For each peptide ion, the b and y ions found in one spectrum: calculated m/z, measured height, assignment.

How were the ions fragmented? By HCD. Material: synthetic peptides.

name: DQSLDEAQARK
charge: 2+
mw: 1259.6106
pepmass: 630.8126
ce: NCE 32
m/z (Th),RelativeIntensity [%],ion
147.113,16.3,y1
244.093,87.7,b2
303.214,8.8,y2
331.125,41.3,b3
374.251,12.1,y3
465.754,11.9,y8++
502.310,10.6,y4
509.270,33.7,y9++
559.236,10.7,b5
573.347,28.2,y5
702.389,45.3,y6
817.416,97.8,y7
930.500,21.4,y8
1017.532,100.0,y9
$$$$

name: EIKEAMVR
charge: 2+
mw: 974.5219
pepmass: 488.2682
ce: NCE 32
m/z (Th),RelativeIntensity [%],ion
175.119,18.9,y1
243.134,3.2,b2
274.187,6.1,y2
367.205,41.2,y6++
371.229,1.4,b3
405.228,14.0,y3
423.747,8.2,y7++
476.265,71.4,y4
500.271,2.0,b4
571.309,0.3,b5
605.308,100.0,y5
702.349,0.4,b6
733.403,55.7,y6
846.487,0.9,y7
$$$$

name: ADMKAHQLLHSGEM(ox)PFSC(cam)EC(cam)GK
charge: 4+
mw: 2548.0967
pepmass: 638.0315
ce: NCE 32
m/z (Th),RelativeIntensity [%],ion
147.113,9.4,y1
187.071,6.1,b2
204.134,6.9,y2
327.123,3.0,y5++
327.655,2.1,b6++
364.165,22.8,y3
370.639,2.6,y6++
391.684,7.6,b7++
411.545,2.6,b11+++
430.552,2.8,b12+++
446.207,1.5,b4
448.226,3.1,b8++
473.566,38.4,b13+++
492.699,14.9,y8++
493.208,19.2,y4
504.768,1.2,b9++
517.244,9.9,b5
522.578,47.1,b14+++
573.298,14.2,b10++
616.814,13.6,b11++
632.963,4.3,b17+++
645.325,5.6,b12++
653.238,22.5,y5
654.303,4.8,b6
709.846,54.5,b13++
740.270,100.0,y6
782.361,2.7,b7
783.364,66.2,b14++
887.339,15.1,y7
895.445,3.7,b8
984.391,25.3,y8
1008.530,6.0,b9
1145.588,2.3,b10
$$$$

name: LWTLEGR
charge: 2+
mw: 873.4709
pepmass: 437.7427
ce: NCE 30
m/z (Th),RelativeIntensity [%],ion
175.119,3.8,y1
232.140,12.6,y2
237.637,1.0,y4++
300.171,12.5,b2
361.183,7.9,y3
381.201,0.9,y6++
401.218,1.3,b3
474.267,15.2,y4
575.315,100.0,y5
761.394,16.5,y6
$$$$

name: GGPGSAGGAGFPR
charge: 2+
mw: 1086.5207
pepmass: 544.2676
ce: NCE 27
m/z (Th),RelativeIntensity [%],ion
115.050,0.3,b2
175.119,1.2,y1
212.103,2.9,b3
269.124,8.5,b4
272.172,9.7,y2
356.156,8.8,b5
419.240,1.9,y3
427.194,8.9,b6
476.262,7.4,y4
484.215,1.8,b7
487.246,100.0,y11++
515.757,6.4,y12++
541.237,0.9,b8
547.299,4.0,y5
604.320,11.7,y6
612.274,1.2,b9
661.342,54.2,y7
669.295,0.4,b10
732.379,35.1,y8
816.363,1.8,b11
819.411,18.4,y9
876.432,14.9,y10
973.485,1.3,y11
$$$$

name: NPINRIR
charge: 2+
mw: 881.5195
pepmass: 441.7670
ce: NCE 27
m/z (Th),RelativeIntensity [%],ion
175.119,76.3,y1
212.103,11.0,b2
279.677,3.7,y4++
288.203,14.3,y2
325.187,14.9,b3
336.219,12.2,y5++
384.746,100.0,y6++
444.304,5.0,y3
558.347,20.8,y4
595.331,21.3,b5
671.431,12.0,y5
708.415,42.0,b6
$$$$

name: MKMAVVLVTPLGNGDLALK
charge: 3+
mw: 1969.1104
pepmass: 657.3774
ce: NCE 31
m/z (Th),RelativeIntensity [%],ion
147.113,11.6,y1
260.143,6.4,b2
260.197,6.5,y2
331.234,3.3,y3
387.224,9.4,b7++
391.183,3.8,b3
436.758,2.4,b8++
444.318,7.3,y4
487.282,7.4,b9++
499.287,100.0,y10++
549.811,29.3,y11++
561.289,9.8,b5
616.366,8.6,y6
660.357,23.2,b6
730.409,11.0,y7
763.907,10.8,b15++
773.441,46.8,b7
787.431,52.0,y8
872.510,23.1,b8
900.515,17.9,y9
973.557,15.9,b9
997.568,80.4,y10
1098.615,11.1,y11
$$$$

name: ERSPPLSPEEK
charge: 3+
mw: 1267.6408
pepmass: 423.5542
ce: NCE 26
m/z (Th),RelativeIntensity [%],ion
147.113,3.4,y1
235.622,40.6,b4++
251.629,38.7,y4++
276.155,20.6,y2
284.148,45.9,b5++
286.151,3.3,b2
295.145,17.6,y5++
340.690,8.1,b6++
373.183,14.9,b3
384.206,20.1,b7++
400.213,0.6,y7++
405.198,6.8,y3
448.740,1.0,y8++
470.236,20.2,b4
502.251,97.4,y4
561.775,0.7,b10++
589.283,100.0,y5
680.373,43.6,b6
702.367,26.8,y6
767.405,13.0,b7
799.420,9.4,y7
$$$$

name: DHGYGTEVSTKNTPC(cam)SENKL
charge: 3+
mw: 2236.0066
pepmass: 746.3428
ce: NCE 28
m/z (Th),RelativeIntensity [%],ion
132.102,2.9,y1
253.093,100.0,b2
260.197,11.3,y2
310.115,26.4,b3
374.240,9.7,y3
424.203,3.9,y7++
473.178,11.5,b4
473.699,1.9,b9++
530.199,3.8,b5
590.314,5.5,y5
595.795,8.4,y10++
631.247,3.4,b6
645.291,7.9,b12++
646.319,4.7,y11++
689.835,6.2,y12++
695.815,21.2,b13++
739.369,14.7,y13++
744.342,2.2,b14++
760.290,21.2,b7
803.891,2.1,y14++
824.357,4.9,b15++
847.398,44.7,y7
854.415,3.3,y15++
859.358,22.4,b8
867.873,3.2,b16++
882.925,19.9,y16++
932.394,9.1,b17++
946.390,6.8,b9
948.445,13.1,y8
964.457,10.8,y17++
989.416,12.3,b18++
992.968,73.1,y18++
1047.438,6.1,b10
1062.488,16.9,y9
1175.533,3.6,b11
1190.583,2.9,y10
1378.663,2.8,y12
$$$$